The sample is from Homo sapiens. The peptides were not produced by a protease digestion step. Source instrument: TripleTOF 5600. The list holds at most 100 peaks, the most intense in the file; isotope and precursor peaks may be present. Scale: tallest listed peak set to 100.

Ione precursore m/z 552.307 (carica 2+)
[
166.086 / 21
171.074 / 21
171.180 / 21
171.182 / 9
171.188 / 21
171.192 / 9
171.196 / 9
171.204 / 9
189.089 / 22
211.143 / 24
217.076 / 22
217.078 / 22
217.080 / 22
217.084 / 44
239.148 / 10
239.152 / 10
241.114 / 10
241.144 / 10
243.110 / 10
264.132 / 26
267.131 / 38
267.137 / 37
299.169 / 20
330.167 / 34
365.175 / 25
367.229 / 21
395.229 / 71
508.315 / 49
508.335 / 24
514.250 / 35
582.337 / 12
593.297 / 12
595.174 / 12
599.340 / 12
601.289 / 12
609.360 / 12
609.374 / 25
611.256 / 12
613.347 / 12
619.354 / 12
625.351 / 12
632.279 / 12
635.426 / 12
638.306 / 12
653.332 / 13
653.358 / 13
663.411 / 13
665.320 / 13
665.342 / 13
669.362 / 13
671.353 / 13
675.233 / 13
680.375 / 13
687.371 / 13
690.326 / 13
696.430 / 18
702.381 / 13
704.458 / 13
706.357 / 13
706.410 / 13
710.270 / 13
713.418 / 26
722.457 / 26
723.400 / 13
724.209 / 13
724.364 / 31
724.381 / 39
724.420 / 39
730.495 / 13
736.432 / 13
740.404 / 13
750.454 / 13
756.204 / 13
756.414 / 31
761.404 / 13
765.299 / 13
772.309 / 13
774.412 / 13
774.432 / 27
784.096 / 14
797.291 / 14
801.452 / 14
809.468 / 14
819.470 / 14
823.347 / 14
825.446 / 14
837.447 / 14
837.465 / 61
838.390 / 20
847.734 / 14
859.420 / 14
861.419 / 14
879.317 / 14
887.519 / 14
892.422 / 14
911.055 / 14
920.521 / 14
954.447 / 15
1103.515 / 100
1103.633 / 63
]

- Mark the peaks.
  [(837.465, "b8"), (724.381, "b7"), (267.131, "y2"), (514.250, "b5"), (330.167, "b3"), (756.414, "y7-H2O"), (774.432, "y7"), (217.080, "b2"), (189.089, "a2"), (166.086, "y1"), (887.519, "y8"), (809.468, "a8"), (593.297, "b6-H2O")]

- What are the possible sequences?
  SELPSPLITF
Certainty: almost certain, 99%

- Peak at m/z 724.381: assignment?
  m/z 724.381 is identified as b7, representing the first 7 residues (SELPSPL), charge 1+.

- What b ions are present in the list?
  b2, b3, b5, b7 and b8.

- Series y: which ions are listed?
  y1, y2, y7 and y8.

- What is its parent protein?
  Zinc finger protein 280B (ZNF280B, Q86YH2), residues 139 to 148.